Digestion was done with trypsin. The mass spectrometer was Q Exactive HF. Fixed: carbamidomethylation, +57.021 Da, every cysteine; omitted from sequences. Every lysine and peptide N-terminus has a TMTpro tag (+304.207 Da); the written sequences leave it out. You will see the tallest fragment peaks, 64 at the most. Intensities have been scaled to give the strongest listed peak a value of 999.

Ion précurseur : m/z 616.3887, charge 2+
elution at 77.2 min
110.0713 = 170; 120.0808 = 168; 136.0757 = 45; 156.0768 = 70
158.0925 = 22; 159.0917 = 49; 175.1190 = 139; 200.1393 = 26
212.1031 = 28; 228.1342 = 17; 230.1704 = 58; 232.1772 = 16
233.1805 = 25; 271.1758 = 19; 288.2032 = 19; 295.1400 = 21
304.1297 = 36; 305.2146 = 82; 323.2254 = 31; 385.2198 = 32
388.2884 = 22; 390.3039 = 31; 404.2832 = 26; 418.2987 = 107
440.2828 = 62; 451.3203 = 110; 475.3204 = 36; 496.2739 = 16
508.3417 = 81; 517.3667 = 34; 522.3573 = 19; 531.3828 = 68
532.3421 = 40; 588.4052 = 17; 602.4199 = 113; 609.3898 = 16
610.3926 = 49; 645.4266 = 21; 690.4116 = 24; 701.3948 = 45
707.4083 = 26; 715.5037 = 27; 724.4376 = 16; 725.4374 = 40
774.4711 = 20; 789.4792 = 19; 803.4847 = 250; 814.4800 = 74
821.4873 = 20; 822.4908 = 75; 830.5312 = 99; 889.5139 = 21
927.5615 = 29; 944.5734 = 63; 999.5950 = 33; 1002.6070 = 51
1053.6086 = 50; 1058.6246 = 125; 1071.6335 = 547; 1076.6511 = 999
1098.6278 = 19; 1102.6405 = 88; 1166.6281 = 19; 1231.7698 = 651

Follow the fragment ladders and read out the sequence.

Precursor record: m/z 616.3887 | charge 2+ | neutral mass 1230.763 Da.

y series (read from the C-terminus; start 19.018, water plus a proton):
y1 175.1190: +156.1012 = R
y2 288.2032: +113.0842 = L/I
y 701.3948: +413.1916 = a gap of unknown composition
y 814.4800: +113.0852 = L/I
What is left from the last y ion to MH+: 417.29 = L/I with the terminal +304.21

b ions: N-terminus first, starting mass one proton (1.007):
b1 418.2987: +417.2914 = L/I with the terminal +304.21
b2 531.3828: +113.0841 = L/I
b3 602.4199: +71.0371 = A
b4 715.5037: +113.0838 = L/I
b5 830.5312: +115.0275 = D
b6 944.5734: +114.0422 = N
The whole peptide (MH+ - H2O) lies 269.19 above the last b ion, matching a gap (could be L/I + R, in either order)

Assigned peptide LLAIDNIR, theoretical mass 1230.762 Da. The steps do not tell L from I, so the letters chosen there are not shown by the ladders.

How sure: 0.99
Explained peaks: 175.1190 (y1) | 288.2032 (y2) | 701.3948 (y6) | 814.4800 (y7) | 418.2987 (b1) | 531.3828 (b2) | 602.4199 (b3) | 715.5037 (b4) | 830.5312 (b5) | 944.5734 (b6) | 158.0925 (y1-NH3) | 271.1758 (y2-NH3) | 385.2198 (y3-NH3) | 390.3039 (a1) | 1231.7698 (prec) | 305.2146 (whole tag)